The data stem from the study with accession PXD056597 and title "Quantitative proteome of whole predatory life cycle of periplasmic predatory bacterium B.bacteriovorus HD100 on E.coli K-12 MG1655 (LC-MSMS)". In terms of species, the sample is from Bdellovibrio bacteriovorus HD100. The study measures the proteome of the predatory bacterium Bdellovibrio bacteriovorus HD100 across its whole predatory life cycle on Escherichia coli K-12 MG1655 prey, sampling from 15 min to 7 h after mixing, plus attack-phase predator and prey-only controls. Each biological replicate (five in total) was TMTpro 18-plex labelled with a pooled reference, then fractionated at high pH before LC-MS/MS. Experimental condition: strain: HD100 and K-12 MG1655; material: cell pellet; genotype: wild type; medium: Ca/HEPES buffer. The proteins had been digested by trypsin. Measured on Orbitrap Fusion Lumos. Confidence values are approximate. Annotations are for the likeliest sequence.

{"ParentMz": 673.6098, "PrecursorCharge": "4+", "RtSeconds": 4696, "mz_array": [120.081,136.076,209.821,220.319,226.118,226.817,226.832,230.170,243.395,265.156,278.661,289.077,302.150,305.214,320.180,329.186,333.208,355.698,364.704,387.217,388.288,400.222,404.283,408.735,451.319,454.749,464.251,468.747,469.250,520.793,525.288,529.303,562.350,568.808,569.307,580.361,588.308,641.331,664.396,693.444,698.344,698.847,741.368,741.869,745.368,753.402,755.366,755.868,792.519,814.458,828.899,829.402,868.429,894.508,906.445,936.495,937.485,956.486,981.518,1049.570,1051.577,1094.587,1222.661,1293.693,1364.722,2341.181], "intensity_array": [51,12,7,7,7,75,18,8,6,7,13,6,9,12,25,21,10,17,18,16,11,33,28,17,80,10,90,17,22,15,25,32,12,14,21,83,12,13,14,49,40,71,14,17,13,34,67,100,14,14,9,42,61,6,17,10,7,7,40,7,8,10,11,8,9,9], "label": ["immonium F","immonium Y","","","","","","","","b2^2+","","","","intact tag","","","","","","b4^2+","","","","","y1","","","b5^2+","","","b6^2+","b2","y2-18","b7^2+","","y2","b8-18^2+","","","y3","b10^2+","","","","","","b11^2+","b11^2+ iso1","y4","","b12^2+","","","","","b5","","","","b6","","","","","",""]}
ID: [+304.2071]-SHPFYISGSDNFATAVIEK[+304.2071]
ID confidence: 99%
Modified residues: a TMTpro tag on the N-terminus and a TMTpro tag on K19; Chemical formula: C111[13C]14H189N25[15N]4O36; Calculated monoisotopic mass: 2690.4201 Da; Share of listed intensity explained: 42%; Cleavages seen: 12 of 18; Species: Bdellovibrio bacteriovorus; Measured neutral mass: 2690.410 Da; Order not fixed by the main ion series: S1-H2, P3-F4, G8-D10, A13-A15